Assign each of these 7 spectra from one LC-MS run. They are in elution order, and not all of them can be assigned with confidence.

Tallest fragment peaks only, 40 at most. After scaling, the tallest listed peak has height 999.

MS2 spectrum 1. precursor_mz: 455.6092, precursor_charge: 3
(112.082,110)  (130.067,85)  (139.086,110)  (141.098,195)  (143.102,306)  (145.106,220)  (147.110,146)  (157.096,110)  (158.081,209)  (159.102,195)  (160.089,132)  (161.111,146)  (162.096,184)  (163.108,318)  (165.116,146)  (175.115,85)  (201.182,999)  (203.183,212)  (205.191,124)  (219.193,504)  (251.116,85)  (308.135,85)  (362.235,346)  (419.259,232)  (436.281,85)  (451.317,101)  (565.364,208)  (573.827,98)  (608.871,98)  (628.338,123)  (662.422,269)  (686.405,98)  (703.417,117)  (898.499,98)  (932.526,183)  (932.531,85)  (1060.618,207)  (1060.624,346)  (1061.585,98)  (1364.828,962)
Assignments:
362.24 → b1
419.26 → b2
451.32 → y1
565.36 → y3
662.42 → y4
703.42 → b4
1364.83 → precursor
Rank 1: [iTRAQ8plex]-GGQRPGGK[iTRAQ8plex]
Assignment confidence: fair

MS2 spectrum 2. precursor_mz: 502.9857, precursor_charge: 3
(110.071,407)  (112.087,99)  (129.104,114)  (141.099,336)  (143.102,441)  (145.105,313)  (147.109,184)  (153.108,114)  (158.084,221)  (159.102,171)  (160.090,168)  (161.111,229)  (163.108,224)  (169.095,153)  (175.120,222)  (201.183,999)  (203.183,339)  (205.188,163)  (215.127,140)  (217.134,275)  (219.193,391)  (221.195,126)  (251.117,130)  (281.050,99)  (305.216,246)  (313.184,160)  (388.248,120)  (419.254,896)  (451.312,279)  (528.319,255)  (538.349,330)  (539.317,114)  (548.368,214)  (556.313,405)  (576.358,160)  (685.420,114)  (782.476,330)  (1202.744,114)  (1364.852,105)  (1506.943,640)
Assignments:
112.09 → Imm-R-NH3
451.31 → y1
548.37 → y2
576.36 → b3
Rank 1: [iTRAQ8plex]-TLGVQRPK[iTRAQ8plex]
Assignment confidence: speculative

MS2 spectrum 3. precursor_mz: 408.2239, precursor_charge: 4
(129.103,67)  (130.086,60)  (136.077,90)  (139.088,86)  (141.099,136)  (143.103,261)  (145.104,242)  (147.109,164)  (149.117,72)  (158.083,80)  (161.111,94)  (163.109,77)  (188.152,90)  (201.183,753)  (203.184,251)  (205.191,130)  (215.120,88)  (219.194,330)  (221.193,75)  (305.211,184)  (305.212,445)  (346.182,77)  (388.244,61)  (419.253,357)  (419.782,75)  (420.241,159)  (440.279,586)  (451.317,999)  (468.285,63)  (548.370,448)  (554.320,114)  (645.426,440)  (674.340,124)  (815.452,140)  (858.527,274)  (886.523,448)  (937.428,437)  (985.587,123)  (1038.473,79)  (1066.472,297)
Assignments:
305.21 → tag ion
346.18 → b3++
420.24 → b1
451.32 → y1
674.34 → b3-NH3
937.43 → b5
1038.47 → a6
1066.47 → b6
Rank 1: [iTRAQ8plex]-DRDMDELK[iTRAQ8plex]
Assignment confidence: fair

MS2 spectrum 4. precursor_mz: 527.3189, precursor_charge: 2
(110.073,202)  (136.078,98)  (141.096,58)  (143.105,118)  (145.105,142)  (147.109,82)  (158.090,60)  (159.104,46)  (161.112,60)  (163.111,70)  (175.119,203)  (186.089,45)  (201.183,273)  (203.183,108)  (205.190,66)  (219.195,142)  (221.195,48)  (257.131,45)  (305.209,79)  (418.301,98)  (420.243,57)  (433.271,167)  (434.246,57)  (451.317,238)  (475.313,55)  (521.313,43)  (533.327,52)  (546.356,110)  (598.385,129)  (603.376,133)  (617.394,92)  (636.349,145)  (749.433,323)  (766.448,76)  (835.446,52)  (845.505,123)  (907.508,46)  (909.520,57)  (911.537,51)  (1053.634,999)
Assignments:
158.09 → y1-NH3
175.12 → y1
418.30 → b1
475.31 → b2
636.35 → y6
1053.63 → precursor
Rank 1: [iTRAQ8plex]-LGLFSGR
Assignment confidence: tentative

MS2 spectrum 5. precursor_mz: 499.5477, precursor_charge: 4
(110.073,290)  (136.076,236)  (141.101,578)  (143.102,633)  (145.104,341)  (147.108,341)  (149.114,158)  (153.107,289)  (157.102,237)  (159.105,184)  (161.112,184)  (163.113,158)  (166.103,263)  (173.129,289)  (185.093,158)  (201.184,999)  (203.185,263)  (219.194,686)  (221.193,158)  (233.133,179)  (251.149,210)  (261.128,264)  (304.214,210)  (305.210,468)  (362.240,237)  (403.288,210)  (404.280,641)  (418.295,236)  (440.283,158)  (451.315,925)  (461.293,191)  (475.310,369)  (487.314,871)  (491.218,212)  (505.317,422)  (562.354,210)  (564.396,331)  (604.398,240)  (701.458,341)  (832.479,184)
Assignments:
110.07 → Imm-H
136.08 → Imm-Y
305.21 → tag ion
404.28 → b1
451.32 → y1
487.31 → b2-H2O
564.40 → y2
604.40 → b3
701.46 → y3
Rank 1: [iTRAQ8plex]-VTVSPYTEIHLK[iTRAQ8plex]
Assignment confidence: fair

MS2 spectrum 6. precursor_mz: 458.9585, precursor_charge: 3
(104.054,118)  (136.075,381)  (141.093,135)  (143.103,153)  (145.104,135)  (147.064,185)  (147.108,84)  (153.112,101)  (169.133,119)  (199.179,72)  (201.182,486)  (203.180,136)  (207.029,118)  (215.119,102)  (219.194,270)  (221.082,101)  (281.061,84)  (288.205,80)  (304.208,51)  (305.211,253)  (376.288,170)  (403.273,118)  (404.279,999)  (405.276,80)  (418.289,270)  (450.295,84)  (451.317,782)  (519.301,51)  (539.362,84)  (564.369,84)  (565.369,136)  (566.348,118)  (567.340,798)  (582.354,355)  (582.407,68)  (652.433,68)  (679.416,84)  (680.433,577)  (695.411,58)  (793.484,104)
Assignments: none
Rank 1: no confident match

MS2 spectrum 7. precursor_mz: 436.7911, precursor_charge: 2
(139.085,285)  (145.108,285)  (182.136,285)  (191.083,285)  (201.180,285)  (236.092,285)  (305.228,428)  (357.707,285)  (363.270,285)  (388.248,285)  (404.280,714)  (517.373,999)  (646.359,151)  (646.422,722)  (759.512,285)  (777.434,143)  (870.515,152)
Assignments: none
Rank 1: none found

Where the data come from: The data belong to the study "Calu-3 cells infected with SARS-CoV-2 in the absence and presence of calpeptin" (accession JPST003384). The sample comes from Homo sapiens. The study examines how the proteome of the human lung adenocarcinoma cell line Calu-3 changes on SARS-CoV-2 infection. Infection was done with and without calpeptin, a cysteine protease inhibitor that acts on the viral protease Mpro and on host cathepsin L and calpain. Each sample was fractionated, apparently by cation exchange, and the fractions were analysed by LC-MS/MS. Cell lysate proteins digested and fractionated (apparently cation exchange, CEX fractions); 85 min LC gradient on a TripleTOF 5600. Sample conditions: strain: Calu-3; material: cells. The peptides result from digestion with trypsin. Acquisition was done on TripleTOF 5600.